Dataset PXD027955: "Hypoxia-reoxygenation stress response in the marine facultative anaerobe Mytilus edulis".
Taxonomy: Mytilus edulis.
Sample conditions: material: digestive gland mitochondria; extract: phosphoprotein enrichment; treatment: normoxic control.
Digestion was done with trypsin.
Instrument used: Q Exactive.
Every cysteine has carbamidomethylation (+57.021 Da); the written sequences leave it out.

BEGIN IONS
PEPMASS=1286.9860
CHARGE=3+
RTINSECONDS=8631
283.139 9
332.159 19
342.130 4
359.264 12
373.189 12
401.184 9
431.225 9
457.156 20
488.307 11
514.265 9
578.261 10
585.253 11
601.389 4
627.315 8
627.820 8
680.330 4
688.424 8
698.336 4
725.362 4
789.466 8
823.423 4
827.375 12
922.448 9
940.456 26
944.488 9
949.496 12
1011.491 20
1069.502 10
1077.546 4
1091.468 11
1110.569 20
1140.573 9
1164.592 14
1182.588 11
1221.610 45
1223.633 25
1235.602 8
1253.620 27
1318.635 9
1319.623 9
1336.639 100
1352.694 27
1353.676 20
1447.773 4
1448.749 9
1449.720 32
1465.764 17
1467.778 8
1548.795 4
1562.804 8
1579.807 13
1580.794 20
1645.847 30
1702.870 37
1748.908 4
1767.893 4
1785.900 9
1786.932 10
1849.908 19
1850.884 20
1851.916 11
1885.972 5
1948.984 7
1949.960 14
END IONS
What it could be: {"ELPDEDKIELAVINPAYVM[+15.9949]GPVIN[+0.9840]GSQCTSLEIVK": "98%"}
Explained intensity: 75%
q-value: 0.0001
Species: Mytilus edulis
Measured neutral mass: 3857.936 Da
Order not shown by the fragments: E1-K7, P15-Y17, I33-K35
Matched peaks: int. NPA 283.14; int. PAY 332.16; int. PDE 342.13; y3 359.26; int. VM[+15.9949]GP 401.18; int. PAYV 431.23; int. PDED 457.16; y4 488.31; int. PAYVM[+15.9949] 578.26; int. PDEDK 585.25; y5 601.39; b11(2+) 627.32; b11(2+) 13C 627.82; y6 688.42; int. PDEDKI 698.34; y13(2+) 725.36; y7 789.47; y15(2+) 823.42; b7 827.38; b8-18 922.45; b8 940.46; y8 949.50; b9 1069.50; y9 1077.55; y21(2+) 1140.57; y10 1164.59; b10 1182.59; y11 1221.61; b11-18 1235.60; b11 1253.62; y12-18 1318.64; y12-17 1319.62; y12 1336.64; b12 1352.69; b13-18 1447.77; b13-17 1448.75; y13 1449.72; b13 1465.76; y14 1548.80; b14-17 1562.80; b14 1579.81; y15 1645.85; y16 1702.87; y17-64 1785.90; y17 1849.91; y18 1948.98